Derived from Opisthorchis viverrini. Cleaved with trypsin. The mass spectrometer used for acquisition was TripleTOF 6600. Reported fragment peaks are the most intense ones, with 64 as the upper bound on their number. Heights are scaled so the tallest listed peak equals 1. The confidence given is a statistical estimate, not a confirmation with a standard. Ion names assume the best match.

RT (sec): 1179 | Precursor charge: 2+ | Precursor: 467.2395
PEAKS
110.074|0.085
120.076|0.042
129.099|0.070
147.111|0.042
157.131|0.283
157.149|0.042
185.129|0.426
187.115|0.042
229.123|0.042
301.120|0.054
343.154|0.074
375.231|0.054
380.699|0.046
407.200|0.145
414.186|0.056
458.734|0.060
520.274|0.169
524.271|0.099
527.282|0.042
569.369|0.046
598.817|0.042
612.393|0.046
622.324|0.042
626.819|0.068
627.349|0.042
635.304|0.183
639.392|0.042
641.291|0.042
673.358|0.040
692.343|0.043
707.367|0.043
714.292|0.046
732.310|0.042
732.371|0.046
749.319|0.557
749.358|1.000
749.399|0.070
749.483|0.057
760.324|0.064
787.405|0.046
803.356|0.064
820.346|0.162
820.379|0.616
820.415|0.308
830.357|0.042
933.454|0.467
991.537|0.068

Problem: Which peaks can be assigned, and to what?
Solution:
147.111 y1 +K
407.200 y3 +ME
520.274 y4 +L
635.304 y5 +D
749.358 y6 +N
820.379 y7 +A
185.129 b2 +LA
527.282 b5 +NDL
732.310 y6-NH3
803.356 y7-NH3
641.291 b6-NH3
157.131 a2
458.734 parent-NH3^2

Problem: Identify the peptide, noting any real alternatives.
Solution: LANDLMEK (0.99)

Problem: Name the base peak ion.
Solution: m/z 749.358 is assigned as y6, that is, the last 6 residues (NDLMEK), charge 1+.

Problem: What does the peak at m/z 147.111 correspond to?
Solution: Ion: y1. m/z: 147.111. Corresponds to the last residue (K), charge 1+.

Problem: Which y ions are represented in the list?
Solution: y1, y3, y4, y5, y6 and y7.